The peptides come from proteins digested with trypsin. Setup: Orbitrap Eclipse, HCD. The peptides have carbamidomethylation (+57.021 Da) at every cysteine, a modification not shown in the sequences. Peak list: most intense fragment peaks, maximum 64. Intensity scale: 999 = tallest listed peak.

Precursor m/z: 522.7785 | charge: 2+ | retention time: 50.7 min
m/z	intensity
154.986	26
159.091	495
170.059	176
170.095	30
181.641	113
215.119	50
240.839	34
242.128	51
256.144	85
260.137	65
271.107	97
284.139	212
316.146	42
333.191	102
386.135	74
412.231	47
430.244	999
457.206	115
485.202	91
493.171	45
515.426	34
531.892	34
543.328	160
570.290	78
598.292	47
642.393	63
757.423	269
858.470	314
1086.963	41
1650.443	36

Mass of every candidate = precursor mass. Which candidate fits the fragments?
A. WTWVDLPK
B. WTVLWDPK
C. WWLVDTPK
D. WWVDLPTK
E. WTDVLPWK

Answer: E (WTDVLPWK). Totals of matched b and y ions: 2 for A, 2 for B, 1 for C, 1 for D and 6 for E.

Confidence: 99%
Annotated peaks: 333.191 is y2, 430.244 is y3, 543.328 is y4, 642.393 is y5, 757.423 is y6, 858.470 is y7, 412.231 is y3-H2O, 260.137 is a2, 256.144 is PW-CO internal, 284.139 is PW internal, 159.091 is W immonium